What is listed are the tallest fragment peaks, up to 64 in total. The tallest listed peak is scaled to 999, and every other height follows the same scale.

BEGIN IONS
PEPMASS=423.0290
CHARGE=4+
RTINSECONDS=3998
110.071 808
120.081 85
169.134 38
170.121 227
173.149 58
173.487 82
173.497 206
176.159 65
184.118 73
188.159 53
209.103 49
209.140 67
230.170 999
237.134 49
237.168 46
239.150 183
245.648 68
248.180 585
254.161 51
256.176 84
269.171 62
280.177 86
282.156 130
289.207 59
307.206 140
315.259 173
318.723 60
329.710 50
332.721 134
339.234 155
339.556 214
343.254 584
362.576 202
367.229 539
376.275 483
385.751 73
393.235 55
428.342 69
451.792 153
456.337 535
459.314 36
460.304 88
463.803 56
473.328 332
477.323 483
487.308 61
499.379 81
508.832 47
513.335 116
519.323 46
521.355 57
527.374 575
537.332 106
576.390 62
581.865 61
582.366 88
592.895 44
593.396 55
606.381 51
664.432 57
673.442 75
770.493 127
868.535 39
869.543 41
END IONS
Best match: (+229.16)-LLAHVRPPVTK(+229.16) (99%)
PTMs: a TMT 6/10/11-plex tag on the N-terminus and a TMT 6/10/11-plex tag on K11
Theoretical neutral mass: 1688.0867 Da
Mass error: +0.1 ppm
Share of listed intensity explained: 63%
Backbone bonds with an ion: 10 of 10
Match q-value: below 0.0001
Observed mass: 1688.087 Da
Annotated peaks: [(110.071, "imm(H)"), (209.103, "int AH"), (209.140, "int HV-CO"), (230.170, "tag ion"), (237.134, "int HV"), (254.161, "int RP"), (256.176, "int VR"), (307.206, "b6 3+"), (315.259, "a1"), (332.721, "b4 2+"), (339.556, "b7 3+"), (343.254, "b1"), (376.275, "y1"), (385.751, "y5 2+"), (393.235, "int HVR"), (428.342, "a2"), (451.792, "b6-NH3 2+"), (456.337, "b2"), (459.314, "y2-H2O"), (460.304, "b6 2+"), (463.803, "y6 2+"), (477.323, "y2"), (499.379, "a3"), (508.832, "b7 2+"), (513.335, "y7 2+"), (527.374, "b3"), (576.390, "y3"), (581.865, "y8 2+"), (582.366, "y8 2+ isotope"), (664.432, "b4"), (673.442, "y4"), (770.493, "y5")]

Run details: The sample comes from Sus scrofa domesticus. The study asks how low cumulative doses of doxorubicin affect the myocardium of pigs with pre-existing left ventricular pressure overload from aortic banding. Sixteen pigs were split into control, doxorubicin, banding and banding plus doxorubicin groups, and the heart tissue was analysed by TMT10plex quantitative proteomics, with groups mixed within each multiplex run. Sample details: strain: Large White; material: myocardial tissue. Protein cleavage by trypsin. Which instrument and fragmentation? Orbitrap Fusion and HCD.